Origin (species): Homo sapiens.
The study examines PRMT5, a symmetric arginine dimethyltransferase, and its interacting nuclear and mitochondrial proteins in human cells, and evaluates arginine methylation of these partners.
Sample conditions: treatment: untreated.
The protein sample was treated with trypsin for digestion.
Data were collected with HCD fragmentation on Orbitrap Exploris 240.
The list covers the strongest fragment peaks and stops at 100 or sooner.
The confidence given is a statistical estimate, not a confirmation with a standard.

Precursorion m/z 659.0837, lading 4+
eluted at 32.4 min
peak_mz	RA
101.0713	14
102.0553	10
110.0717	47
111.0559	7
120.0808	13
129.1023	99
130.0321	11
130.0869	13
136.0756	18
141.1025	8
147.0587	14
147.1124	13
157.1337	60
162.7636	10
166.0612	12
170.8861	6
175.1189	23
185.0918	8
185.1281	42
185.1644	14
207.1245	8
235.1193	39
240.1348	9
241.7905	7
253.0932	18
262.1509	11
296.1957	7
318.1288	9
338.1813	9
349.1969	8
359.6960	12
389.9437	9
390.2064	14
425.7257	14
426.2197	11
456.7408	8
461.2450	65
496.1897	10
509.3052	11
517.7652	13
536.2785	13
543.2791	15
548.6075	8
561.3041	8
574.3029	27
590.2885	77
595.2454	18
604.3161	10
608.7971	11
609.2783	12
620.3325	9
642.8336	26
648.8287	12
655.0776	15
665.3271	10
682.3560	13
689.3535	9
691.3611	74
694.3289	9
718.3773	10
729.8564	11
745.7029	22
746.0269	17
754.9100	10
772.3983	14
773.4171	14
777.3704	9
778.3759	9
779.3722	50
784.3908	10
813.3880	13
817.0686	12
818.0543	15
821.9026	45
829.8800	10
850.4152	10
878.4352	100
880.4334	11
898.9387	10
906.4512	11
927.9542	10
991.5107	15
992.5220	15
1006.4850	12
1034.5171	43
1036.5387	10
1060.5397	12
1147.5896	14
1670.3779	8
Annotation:
mz,ion
101.0713,imm. Q
102.0553,imm. E
110.0717,imm. H
157.1337,a2
175.1189,y1
185.1281,b2
207.1245,internal-PH-CO
235.1193,internal-PH
240.1348,y6+++
253.0932,internal-DH
262.1509,y2
359.6960,y6++
390.2064,y3
461.2450,y4
517.7652,y10++
536.2785,b5
574.3029,y11++
590.2885,y5
642.8336,y12++
665.3271,b6
682.3560,y13-H2O++
691.3611,y13++
718.3773,y6
745.7029,y20+++
778.3759,y14++
779.3722,b7
813.3880,y15-NH3++
817.0686,y22+++
821.9026,y15++
878.4352,b8
898.9387,b17-H2O++
906.4512,y8
991.5107,b9
992.5220,b9 isotope
1034.5171,y10
1060.5397,b10-H2O
1147.5896,y11
Hits:
#1 ALVDHENVISC[Propionamide]PHLGASTKEAQSR (90%)
PTMs: propionamide on C11
Formula: C110H181N35O38S
Share of listed intensity explained: 61%
Bonds covered: 19 of 23
Source protein: D-3-phosphoglycerate dehydrogenase (PHGDH, O43175)
Protein's organism: Homo sapiens
Precursor neutral mass: 2632.306 Da